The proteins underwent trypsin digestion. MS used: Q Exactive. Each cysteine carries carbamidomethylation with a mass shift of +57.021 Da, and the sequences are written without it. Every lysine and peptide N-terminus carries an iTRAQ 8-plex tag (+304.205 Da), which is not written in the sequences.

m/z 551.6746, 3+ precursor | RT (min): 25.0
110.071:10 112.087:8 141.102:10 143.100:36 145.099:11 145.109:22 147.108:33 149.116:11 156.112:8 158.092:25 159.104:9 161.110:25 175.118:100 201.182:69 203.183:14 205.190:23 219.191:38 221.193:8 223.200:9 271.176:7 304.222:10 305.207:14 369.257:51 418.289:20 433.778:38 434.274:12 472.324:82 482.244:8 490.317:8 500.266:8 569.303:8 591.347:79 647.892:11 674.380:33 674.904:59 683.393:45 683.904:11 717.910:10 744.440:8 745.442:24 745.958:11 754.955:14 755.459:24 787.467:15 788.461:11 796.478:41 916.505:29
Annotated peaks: y1 +R at 175.12 | y4 +IAL at 472.32 | y6 +SD at 674.38 | y7 +L at 787.47 | y8 +E at 916.51 | b1(2+) +K at 369.26 | b2(2+) +E at 433.78 | b3(2+) +L at 490.32 | b5(2+) +SD at 591.35 | b6(2+) +I at 647.89 | y1-17 at 158.09 | y2-17 at 271.18 | b7-17(2+) at 674.90 | immonium R-17 at 112.09
Putative peptide: KELSDIALR (confident, 99%)
Calculated mass: 1652.0082 Da | Precursor error: -3.8 ppm | Bond coverage: 6 of 8 | Organism: Ctenopharyngodon idella